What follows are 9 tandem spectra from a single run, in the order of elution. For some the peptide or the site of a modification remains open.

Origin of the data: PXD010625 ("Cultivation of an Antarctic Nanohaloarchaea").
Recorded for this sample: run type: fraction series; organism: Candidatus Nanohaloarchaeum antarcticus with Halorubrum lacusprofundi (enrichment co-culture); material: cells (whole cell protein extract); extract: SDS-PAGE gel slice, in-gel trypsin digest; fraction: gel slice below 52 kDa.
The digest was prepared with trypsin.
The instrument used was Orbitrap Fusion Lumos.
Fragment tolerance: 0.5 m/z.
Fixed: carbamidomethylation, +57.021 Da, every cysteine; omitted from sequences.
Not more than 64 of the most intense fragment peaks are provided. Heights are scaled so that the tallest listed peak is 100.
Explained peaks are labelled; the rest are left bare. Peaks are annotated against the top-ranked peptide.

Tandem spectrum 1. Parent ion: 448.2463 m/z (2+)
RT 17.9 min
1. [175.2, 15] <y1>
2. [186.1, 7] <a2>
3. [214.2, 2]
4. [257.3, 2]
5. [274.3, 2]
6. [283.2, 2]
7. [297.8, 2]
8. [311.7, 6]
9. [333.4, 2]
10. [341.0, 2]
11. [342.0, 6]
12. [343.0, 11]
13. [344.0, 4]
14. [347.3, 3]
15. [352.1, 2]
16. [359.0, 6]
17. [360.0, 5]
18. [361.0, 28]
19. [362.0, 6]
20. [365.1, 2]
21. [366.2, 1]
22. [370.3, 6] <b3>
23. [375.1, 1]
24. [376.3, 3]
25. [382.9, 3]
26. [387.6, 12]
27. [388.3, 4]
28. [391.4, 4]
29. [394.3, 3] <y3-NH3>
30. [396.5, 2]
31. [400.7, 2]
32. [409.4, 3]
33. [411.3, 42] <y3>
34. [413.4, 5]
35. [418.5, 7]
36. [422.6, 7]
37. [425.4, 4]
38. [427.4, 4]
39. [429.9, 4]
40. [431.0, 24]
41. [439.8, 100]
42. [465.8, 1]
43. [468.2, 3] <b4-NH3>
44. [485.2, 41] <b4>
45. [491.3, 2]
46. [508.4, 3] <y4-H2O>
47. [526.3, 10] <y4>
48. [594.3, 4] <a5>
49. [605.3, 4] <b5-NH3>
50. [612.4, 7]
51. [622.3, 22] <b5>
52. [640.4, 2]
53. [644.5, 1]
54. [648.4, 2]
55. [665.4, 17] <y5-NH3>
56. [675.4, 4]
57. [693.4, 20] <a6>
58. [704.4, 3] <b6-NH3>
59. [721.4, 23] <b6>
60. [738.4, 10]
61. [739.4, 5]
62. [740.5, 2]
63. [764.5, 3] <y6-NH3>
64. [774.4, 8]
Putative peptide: NVRDHVR
Estimated confidence: strong, 90%
Monoisotopic mass: 894.4784 Da; Bond coverage: 4 of 6; Neutral mass: 894.478 Da; Residues the ladder does not order: N1-R3

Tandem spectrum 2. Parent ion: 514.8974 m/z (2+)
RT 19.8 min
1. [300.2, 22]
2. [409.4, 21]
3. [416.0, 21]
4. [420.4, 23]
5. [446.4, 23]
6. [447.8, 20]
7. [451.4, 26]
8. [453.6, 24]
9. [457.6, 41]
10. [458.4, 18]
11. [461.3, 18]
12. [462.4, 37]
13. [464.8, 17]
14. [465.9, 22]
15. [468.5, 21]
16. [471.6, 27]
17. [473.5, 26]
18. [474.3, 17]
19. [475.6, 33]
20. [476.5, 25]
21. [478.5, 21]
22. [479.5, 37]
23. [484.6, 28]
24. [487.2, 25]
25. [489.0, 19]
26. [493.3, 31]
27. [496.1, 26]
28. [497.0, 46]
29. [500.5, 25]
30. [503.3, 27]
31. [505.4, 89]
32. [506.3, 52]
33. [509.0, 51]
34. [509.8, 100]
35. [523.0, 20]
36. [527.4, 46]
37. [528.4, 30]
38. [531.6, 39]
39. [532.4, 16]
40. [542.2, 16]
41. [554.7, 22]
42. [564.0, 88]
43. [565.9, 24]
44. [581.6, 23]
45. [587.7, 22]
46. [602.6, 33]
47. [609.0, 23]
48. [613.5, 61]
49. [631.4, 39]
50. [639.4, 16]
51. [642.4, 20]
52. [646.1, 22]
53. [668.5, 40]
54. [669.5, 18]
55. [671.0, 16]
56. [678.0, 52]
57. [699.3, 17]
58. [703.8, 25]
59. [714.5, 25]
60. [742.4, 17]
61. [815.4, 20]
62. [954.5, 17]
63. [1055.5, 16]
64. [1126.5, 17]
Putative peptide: none found
Neutral mass: 1027.780 Da

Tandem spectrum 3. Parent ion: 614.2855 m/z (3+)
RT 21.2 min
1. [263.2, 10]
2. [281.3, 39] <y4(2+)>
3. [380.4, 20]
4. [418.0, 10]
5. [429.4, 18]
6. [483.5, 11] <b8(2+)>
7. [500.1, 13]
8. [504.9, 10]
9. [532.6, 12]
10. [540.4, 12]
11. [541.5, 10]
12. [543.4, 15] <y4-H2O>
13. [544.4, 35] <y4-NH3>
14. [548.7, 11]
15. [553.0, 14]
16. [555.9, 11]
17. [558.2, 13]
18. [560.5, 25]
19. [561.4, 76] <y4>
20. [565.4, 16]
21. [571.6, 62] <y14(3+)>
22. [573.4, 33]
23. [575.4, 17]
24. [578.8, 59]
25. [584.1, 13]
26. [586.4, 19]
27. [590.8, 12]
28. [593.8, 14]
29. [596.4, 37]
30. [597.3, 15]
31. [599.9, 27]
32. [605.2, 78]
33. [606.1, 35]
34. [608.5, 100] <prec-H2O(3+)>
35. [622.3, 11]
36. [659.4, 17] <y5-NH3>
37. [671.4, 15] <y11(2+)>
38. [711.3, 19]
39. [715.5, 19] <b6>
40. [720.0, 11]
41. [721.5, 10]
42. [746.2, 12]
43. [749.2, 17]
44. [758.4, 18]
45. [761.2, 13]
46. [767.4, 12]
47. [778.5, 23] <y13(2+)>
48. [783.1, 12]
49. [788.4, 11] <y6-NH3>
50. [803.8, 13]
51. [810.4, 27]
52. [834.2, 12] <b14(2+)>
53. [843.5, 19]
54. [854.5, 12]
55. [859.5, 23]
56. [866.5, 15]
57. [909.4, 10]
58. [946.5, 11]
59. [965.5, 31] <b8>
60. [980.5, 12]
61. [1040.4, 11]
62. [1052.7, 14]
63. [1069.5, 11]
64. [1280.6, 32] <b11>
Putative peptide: ERDVTNYSAEDERTR
Estimated confidence: strong, 85%
Monoisotopic mass: 1839.8347 Da; Bond coverage: 7 of 14; Neutral mass: 1839.835 Da; Residues the ladder does not order: D3-V4, T5-N6, Y7-S8, A9-D11, E12-T14

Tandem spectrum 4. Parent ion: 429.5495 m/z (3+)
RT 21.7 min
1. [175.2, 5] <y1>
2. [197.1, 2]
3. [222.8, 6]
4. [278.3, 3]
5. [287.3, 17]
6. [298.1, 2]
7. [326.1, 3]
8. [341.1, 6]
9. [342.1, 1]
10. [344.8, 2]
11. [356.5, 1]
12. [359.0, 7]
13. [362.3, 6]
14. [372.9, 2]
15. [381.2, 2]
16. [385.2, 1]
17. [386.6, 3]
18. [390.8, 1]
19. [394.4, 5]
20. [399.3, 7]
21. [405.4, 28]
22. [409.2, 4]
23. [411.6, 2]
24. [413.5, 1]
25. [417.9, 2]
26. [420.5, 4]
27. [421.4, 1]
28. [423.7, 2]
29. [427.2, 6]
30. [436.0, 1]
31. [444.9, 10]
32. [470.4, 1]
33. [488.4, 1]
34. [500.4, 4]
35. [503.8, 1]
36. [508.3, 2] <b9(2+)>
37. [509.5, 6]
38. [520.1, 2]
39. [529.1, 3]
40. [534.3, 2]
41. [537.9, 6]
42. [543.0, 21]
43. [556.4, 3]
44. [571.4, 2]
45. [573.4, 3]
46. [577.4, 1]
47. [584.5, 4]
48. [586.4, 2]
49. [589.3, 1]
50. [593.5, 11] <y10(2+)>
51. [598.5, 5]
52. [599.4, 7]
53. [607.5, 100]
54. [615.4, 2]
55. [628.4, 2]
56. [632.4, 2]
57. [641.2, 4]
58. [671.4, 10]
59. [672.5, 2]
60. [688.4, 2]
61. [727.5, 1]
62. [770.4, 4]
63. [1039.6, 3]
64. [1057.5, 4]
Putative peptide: TRELDGDIDPR
Estimated confidence: weak, 40%
Neutral mass: 1285.627 Da

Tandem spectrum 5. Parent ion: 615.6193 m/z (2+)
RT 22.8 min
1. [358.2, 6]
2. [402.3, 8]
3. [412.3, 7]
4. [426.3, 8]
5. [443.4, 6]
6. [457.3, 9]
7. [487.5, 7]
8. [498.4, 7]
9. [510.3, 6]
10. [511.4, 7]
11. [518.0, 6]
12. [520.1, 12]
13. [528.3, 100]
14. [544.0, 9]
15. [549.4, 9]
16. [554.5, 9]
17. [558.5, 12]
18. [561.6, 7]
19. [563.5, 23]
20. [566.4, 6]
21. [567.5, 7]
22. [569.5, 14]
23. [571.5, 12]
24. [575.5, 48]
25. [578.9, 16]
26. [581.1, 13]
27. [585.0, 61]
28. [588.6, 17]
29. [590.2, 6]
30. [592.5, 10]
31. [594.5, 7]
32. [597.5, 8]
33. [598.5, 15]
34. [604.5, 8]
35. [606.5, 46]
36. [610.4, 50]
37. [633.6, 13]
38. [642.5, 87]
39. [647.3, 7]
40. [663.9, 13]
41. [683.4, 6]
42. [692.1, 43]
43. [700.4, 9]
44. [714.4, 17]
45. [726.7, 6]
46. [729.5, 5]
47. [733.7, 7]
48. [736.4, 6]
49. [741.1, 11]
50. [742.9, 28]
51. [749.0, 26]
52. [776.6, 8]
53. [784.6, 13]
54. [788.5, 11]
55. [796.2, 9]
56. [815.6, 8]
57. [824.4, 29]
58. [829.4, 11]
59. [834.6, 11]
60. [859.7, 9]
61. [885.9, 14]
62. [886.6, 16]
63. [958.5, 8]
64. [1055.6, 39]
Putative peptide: no peptide assigned
Neutral mass: 1229.224 Da

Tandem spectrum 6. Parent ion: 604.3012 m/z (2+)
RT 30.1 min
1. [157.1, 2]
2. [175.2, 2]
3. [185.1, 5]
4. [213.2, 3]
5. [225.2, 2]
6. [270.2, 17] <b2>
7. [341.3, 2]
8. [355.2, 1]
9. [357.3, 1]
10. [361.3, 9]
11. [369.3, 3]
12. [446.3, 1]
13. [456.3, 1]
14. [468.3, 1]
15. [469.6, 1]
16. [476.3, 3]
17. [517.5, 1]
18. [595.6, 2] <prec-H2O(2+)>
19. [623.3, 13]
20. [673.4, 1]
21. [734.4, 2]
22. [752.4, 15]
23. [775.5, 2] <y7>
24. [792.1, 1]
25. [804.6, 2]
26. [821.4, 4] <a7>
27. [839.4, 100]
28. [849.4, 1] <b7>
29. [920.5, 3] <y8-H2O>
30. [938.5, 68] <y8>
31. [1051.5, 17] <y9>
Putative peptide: RIYTGEEPDK
Estimated confidence: weak, 50%
Alternatives: EASADLSPYVR (very weak, 25%)
Another sequence also explains some of the peaks.
Neutral mass: 1206.588 Da

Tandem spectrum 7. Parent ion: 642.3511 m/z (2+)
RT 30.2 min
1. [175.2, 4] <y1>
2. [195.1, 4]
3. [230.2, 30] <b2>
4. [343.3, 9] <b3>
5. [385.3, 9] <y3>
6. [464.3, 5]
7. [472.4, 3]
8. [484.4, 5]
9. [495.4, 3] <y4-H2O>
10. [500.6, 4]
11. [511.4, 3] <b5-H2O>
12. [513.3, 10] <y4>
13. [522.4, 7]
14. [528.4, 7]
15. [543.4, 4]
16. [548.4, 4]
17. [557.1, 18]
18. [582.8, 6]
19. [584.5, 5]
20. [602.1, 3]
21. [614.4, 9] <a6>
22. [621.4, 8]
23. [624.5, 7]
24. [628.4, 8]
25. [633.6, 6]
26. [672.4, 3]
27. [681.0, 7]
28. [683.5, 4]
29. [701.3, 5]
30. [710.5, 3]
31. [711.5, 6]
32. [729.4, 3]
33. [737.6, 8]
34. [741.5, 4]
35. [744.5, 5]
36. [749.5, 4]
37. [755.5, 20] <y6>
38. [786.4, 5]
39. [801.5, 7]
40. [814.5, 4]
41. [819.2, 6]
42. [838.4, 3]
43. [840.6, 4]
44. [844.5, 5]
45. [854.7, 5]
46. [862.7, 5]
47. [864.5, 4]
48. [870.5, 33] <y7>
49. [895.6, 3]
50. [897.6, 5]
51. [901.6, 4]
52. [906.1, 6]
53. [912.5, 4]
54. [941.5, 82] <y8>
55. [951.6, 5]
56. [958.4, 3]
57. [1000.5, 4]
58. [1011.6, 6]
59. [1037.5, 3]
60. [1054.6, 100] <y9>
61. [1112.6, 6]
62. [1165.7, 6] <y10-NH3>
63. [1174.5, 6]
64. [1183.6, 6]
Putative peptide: TQIADLEQPIR
Estimated confidence: very strong, 98%
Monoisotopic mass: 1282.6881 Da; Bond coverage: 7 of 10; Neutral mass: 1282.688 Da; Residues the ladder does not order: T1-Q2, L6-E7, P9-I10

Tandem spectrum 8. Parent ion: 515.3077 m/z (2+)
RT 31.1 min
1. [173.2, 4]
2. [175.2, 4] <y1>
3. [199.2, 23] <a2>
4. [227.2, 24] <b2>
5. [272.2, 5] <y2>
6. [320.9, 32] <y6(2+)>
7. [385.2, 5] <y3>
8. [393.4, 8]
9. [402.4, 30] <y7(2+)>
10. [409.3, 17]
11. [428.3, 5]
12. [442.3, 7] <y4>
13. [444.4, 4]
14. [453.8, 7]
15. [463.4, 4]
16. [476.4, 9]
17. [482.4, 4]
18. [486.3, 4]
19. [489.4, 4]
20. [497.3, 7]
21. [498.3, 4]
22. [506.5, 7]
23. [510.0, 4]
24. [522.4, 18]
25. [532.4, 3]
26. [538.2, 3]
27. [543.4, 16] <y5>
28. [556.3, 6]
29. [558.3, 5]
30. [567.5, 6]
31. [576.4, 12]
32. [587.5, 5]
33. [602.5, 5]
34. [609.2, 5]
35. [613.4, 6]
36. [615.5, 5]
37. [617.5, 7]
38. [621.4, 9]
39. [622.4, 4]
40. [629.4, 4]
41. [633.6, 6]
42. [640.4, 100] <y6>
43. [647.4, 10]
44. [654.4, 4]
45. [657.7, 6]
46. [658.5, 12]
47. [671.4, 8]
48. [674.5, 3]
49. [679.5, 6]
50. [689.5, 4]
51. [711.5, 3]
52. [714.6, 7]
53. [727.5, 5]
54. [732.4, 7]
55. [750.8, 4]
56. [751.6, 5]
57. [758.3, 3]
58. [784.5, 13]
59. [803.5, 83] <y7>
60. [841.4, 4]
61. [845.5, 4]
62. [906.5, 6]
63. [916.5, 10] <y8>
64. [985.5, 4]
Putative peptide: IIYPTGIPR
Estimated confidence: very strong, 99%
Monoisotopic mass: 1028.6019 Da; Bond coverage: 8 of 8; Neutral mass: 1028.601 Da; Residues the ladder does not order: none

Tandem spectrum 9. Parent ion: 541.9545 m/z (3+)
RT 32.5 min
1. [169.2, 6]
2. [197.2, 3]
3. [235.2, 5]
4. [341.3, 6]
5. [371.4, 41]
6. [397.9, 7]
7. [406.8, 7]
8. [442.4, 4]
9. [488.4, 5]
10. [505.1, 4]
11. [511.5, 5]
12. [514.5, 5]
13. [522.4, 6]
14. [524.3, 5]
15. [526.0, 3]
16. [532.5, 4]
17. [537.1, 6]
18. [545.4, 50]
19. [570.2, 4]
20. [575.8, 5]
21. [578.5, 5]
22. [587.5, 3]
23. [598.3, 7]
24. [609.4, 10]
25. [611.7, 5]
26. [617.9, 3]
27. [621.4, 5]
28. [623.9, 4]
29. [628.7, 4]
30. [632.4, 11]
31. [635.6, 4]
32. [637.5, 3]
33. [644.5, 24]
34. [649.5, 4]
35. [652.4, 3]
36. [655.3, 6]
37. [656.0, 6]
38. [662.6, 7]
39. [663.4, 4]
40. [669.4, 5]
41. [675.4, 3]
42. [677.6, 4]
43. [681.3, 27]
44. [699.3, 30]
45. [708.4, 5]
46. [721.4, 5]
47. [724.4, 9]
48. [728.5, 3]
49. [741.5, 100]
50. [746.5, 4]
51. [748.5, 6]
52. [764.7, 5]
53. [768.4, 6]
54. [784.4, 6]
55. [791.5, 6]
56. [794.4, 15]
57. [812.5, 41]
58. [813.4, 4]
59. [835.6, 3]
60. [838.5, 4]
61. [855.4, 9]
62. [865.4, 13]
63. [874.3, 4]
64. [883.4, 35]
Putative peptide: unknown
Neutral mass: 1622.842 Da